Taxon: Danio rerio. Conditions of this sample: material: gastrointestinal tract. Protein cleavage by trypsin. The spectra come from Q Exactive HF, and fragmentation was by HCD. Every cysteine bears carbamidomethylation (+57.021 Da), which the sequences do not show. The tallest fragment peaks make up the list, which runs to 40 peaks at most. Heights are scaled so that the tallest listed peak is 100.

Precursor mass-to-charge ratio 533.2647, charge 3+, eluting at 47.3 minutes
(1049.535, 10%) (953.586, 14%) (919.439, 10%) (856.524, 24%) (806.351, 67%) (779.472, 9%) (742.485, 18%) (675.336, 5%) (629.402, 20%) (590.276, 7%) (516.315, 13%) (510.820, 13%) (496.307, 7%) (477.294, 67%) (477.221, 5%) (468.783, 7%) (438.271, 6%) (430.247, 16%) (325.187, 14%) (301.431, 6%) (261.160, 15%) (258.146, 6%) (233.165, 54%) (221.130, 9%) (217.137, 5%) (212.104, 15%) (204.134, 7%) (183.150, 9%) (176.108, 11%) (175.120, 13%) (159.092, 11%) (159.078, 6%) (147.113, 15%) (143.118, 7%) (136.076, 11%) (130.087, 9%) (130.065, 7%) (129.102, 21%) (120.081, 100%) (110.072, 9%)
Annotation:
  147.113 y1
  204.134 y2
  258.146 y5^2
  1049.535 y9
  675.336 y11^2
  129.102 y1-H2O
  130.087 y1-NH3
  221.130 a2
  120.081 Imm-F
  136.076 Imm-Y
  159.092 Imm-W
Possible sequences: {"FTNWSQYRPDVGK": 0.80}